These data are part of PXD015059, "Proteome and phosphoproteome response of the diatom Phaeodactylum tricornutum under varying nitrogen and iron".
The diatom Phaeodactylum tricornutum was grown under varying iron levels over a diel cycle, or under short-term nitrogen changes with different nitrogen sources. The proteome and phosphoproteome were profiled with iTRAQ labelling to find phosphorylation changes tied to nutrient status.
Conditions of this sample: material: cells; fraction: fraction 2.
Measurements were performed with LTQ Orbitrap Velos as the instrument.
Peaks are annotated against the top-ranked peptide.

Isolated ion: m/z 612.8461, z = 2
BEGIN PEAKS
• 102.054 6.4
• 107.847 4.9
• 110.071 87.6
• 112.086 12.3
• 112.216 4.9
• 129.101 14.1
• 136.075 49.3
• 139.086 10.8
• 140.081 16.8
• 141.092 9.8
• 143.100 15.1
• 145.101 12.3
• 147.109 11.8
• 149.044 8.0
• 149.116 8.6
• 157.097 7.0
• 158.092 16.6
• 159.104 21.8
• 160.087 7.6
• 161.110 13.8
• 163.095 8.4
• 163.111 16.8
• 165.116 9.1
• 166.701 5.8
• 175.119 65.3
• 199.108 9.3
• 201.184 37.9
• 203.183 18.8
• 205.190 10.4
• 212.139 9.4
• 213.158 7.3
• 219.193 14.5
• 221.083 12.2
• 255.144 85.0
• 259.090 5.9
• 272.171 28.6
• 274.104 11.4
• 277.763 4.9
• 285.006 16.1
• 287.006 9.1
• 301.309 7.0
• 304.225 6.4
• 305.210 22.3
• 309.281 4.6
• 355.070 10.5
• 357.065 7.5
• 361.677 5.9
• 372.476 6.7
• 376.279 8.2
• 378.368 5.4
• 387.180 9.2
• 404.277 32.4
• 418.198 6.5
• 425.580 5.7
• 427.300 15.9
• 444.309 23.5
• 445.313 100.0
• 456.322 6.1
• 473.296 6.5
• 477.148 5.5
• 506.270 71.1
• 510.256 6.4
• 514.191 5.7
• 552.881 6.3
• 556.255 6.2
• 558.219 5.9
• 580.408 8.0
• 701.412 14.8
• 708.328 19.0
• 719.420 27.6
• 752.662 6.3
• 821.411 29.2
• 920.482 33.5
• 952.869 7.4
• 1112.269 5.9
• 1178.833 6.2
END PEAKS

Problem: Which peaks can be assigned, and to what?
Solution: [(175.119, "y1 +R"), (272.171, "y2 +P"), (506.270, "y4 +AY"), (708.328, "y6 +SD"), (821.411, "y7 +L"), (404.277, "b1 +[iTRAQ8plex]-V"), (719.420, "b4 +LSD"), (158.092, "y1-NH3"), (255.144, "y2-NH3"), (701.412, "b4-H2O"), (274.104, "internal SDA"), (387.180, "internal LSDA"), (112.086, "imm. R-NH3"), (136.075, "imm. Y"), (305.210, "cleaved tag")]

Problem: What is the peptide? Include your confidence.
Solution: [iTRAQ8plex]-VLSDAYPR (near certain, 99%)

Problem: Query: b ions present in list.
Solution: b1 and b4.

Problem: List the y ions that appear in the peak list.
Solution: y1, y2, y4, y6 and y7.

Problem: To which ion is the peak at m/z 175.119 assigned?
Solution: The peak at m/z 175.119 comes from y1, that is, the last residue (R), charge 1+.